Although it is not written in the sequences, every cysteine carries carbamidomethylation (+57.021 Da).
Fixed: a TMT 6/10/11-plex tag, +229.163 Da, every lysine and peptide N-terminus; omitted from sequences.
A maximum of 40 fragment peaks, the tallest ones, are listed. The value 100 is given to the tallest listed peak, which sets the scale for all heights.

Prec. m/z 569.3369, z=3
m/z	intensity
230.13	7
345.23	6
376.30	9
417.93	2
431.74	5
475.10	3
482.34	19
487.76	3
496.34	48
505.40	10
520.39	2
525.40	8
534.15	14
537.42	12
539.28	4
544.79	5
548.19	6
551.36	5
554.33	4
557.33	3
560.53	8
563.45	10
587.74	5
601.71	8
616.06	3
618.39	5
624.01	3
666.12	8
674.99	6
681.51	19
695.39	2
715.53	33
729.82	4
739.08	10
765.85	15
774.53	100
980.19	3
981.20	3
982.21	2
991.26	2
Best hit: QKEEDIEK 0.80; or QKEEDLEK 0.15
Measured neutral mass: 1704.989 Da
Ion assignments, assuming the first: 496.34 (y6²⁺), 715.53 (b2), 505.40 (y2), 563.45 (precursor-H2O³⁺), 376.30 (y1), 674.99 (y7²⁺), 431.74 (y5²⁺), 618.39 (y3), 544.79 (b5²⁺)

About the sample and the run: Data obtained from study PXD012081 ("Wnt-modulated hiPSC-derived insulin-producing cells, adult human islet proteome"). Species sampled: Homo sapiens. The sample: run type: fraction series; material: hiPSC-derived pancreatic endocrine cells and adult pancreatic islets (mixed in TMT pool); extract: basic pH reversed-phase peptide fraction. The protease used was trypsin. The measurements used Orbitrap Fusion as the mass spectrometer and CID for fragmentation. MS2 resolution: low (0.5 m/z tolerance).